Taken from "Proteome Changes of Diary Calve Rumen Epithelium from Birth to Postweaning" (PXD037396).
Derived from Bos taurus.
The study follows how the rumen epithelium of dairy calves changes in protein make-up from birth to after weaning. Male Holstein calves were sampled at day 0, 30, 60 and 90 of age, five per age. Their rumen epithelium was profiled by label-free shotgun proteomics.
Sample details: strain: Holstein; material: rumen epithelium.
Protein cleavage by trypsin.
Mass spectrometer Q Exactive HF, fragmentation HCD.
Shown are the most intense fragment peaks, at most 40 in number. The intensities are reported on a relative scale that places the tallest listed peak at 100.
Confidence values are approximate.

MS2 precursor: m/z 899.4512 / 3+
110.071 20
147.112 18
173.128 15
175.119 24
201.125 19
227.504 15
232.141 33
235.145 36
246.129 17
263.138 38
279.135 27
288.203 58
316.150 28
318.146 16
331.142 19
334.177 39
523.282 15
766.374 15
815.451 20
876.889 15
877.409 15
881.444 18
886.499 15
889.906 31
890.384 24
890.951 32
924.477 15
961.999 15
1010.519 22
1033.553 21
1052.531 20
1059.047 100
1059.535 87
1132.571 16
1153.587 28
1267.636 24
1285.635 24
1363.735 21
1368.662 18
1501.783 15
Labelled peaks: 175.119 (y1 +R), 232.141 (y2 +G), 924.477 (y8), 1052.531 (y10 +GA), 1153.587 (y11 +T), 1363.735 (y13 +PL), 961.999 (y18(2+)), 1010.519 (y19(2+) +P), 1059.047 (y20(2+) +P), 1132.571 (y21(2+) +M[+15.9949]), 263.138 (b2 +YV), 334.177 (b3 +A), 1059.535 (b20-18(2+)), 235.145 (a2), 173.128 (internal-TV-28), 201.125 (internal-TV), 318.146 (internal-AVM[+15.9949]), 110.071 (H immonium)
Best match: YVAVM[+15.9949]PPHIGDHPLTGAYTVTLDGR
Match confidence: 0.99
Lower-ranked matches: none found
Formula: C121H186N32O36S
Monoisotopic mass: 2695.3428 Da
Mass error: -4.1 ppm
Matched intensity: 54%
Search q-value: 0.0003
Order not shown by the fragments: Y1-V2, H8-H12, P13-L14, G16-A17, Y18-D23